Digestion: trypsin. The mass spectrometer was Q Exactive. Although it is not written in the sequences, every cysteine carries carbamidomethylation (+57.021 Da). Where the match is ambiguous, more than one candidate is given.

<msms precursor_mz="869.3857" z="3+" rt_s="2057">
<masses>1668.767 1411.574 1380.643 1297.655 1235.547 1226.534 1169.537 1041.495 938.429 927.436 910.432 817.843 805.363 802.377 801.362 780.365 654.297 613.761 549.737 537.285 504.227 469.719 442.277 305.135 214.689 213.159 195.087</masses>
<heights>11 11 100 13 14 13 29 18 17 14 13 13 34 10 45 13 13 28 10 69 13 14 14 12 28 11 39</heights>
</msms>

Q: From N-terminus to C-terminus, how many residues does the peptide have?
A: Length: 22 residues.

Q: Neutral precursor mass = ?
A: Neutral mass: 2605.135 Da; formula: (m/z − 1.00728) × 3.

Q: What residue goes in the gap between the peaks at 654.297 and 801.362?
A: That is a gap of 147.065, so it matches phenylalanine (F) (residue mass 147.068).

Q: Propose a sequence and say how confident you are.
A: HGQSLMFHCQPNGANFNEPHQR
Chance of being right: 99%

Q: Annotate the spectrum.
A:
y_4	537.285
y_6 +NE	780.365
y_7 +F	927.436
y_8 +N	1041.495
y_10 +GA	1169.537
y_12 +PN	1380.643
b_2 +HG	195.087
b_6	654.297
b_7 +F	801.362
b_8 +H	938.429
b_8²⁺	469.719
b_9²⁺ +C	549.737
b_10 +Q	1226.534
b_10²⁺	613.761
y_7-NH3	910.432
b_3-H2O	305.135